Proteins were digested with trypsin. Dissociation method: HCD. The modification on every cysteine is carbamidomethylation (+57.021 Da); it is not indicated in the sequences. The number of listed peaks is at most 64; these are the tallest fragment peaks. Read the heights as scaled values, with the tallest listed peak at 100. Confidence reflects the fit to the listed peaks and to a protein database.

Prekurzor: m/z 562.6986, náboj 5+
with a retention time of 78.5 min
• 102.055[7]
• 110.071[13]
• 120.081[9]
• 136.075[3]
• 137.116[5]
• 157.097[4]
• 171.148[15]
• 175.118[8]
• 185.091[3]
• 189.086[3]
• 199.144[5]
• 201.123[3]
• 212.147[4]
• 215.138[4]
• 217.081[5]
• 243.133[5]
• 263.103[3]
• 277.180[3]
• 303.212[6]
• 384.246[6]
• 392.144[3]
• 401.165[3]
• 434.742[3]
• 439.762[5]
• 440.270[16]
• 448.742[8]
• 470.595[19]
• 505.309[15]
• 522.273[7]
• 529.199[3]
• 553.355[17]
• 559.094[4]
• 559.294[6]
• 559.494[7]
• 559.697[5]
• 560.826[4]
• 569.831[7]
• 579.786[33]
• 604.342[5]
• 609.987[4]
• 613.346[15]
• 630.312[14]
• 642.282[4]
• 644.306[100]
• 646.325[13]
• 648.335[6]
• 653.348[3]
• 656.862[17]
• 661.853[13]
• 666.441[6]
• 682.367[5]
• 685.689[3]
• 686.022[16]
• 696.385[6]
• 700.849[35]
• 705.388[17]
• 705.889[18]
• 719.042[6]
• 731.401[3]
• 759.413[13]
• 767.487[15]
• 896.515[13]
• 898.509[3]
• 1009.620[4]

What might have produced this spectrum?
NRFVELHFDELPSSELETILHKR
Confidence: 0.99

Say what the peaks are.
175.118 → y1
303.212 → y2
440.270 → y3
553.355 → y4
277.180 → y4++
666.441 → y5
767.487 → y6
384.246 → y6++
1009.620 → y8
505.309 → y8++
569.831 → y9++
613.346 → y10++
656.862 → y11++
705.388 → y12++
470.595 → y12+++
646.325 → b5
759.413 → b6
448.742 → b7++
522.273 → b8++
579.786 → b9++
644.306 → b10++
700.849 → b11++
439.762 → y7-H2O++
560.826 → y9-H2O++
604.342 → y10-H2O++
696.385 → y12-H2O++
559.094 → p-H2O^5
559.294 → p-NH3^5
157.097 → int. PS-CO
185.091 → int. PS
189.086 → int. SE-CO
215.138 → int. TI
217.081 → int. SE
243.133 → int. EL
263.103 → int. FD
392.144 → int. FDE
401.165 → int. PSSE
529.199 → int. HFDE
102.055 → E immonium
110.071 → H immonium
120.081 → F immonium
559.494 → p-NH3^5 M+1
559.697 → p-NH3^5 M+2
705.889 → y12++ M+1

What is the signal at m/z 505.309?
Identity of m/z 505.309: y8++ - the last 8 residues (LETILHKR), charge 2+.

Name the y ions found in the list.
y1, y2, y3, y4, y5, y6, y8, y9, y10, y11 and y12.